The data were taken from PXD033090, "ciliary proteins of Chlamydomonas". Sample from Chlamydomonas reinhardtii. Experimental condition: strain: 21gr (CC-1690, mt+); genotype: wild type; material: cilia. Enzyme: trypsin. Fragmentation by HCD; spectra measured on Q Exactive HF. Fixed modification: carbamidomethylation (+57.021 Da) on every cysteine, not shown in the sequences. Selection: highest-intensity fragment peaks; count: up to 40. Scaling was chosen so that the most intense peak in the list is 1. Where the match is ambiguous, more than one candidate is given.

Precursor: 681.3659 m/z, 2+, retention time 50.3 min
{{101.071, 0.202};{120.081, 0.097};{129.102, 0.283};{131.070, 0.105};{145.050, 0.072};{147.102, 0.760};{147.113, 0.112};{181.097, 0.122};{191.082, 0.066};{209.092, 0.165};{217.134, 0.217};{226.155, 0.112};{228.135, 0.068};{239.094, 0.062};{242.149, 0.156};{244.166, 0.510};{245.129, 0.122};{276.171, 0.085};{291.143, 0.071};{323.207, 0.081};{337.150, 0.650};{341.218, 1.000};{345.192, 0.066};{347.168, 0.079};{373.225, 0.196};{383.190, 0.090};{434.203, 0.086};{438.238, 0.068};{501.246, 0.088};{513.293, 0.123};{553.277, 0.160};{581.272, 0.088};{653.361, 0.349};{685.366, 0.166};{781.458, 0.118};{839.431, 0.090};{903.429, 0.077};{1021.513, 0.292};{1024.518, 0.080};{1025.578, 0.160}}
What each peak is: 101.071 [Imm-Q] | 120.081 [Imm-F] | 129.102 [y1-H2O] | 147.113 [y1] | 181.097 [a2] | 191.082 [b2-H2O] | 209.092 [b2] | 217.134 [internal PF-CO] | 226.155 [y2-H2O] | 244.166 [y2] | 245.129 [internal PF] | 276.171 [internal FK] | 323.207 [y3-H2O] | 337.150 [b3] | 341.218 [y3] | 373.225 [internal PFK] | 434.203 [b4] | 438.238 [y4-NH3] | 513.293 [y9++] | 553.277 [a5] | 581.272 [b5] | 653.361 [y6] | 685.366 [internal PFKPTN] | 781.458 [y7] | 1021.513 [b9] | 1025.578 [y9]
Likeliest peptide: (-17.03)-QPQPFKPTNPPK (confident, 99%)
Modified residues: cyclisation to pyroglutamate on the N-terminus
Formula: C64H96N16O17
Backbone bonds with an ion: 8 of 11
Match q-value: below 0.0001
Organism: Chlamydomonas reinhardtii
Measured neutral mass: 1360.717 Da